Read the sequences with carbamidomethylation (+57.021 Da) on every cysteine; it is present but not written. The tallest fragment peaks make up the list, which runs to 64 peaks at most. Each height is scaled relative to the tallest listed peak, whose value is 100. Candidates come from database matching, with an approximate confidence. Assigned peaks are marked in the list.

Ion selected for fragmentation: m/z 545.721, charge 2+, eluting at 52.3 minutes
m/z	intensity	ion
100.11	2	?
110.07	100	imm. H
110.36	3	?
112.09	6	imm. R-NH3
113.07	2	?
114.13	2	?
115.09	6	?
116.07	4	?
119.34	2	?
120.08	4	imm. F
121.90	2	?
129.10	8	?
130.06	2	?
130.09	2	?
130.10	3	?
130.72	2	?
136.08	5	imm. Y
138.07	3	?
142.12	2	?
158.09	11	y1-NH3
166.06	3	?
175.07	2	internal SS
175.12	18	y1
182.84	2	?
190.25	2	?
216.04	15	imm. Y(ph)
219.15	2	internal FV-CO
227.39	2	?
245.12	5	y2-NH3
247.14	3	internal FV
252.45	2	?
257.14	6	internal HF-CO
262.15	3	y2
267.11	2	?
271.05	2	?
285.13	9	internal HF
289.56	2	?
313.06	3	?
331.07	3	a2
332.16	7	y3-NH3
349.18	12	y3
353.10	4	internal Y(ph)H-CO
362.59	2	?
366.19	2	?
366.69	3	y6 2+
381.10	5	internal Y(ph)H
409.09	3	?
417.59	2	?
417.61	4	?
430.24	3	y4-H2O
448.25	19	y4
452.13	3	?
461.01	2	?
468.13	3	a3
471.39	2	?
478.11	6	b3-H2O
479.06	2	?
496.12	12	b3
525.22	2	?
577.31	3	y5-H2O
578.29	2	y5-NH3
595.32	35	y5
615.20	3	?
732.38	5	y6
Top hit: DY(ph)HFVSSR
Conf.: high
Other contenders: none
PTMs: phosphorylation on Y2
Elemental formula: C45H64N13O17P
Monoisotopic mass: 1089.4281 Da
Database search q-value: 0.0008
Protein match: Disks large homolog 4 (Dlg4, Q62108)
Residues: 579-586
Protein's organism: Mus musculus
Observed mass: 1089.427 Da
Stretches of unproven order: D1-Y2

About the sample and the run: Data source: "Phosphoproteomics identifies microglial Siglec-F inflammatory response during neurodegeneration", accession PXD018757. In terms of species, the sample is from Mus musculus. The sample: method: TMT labelled, phosphopeptide enrichment, LC-MS/MS; extract: phosphotyrosine enrichment. The proteins had been digested by trypsin. Fragment ions were generated by HCD.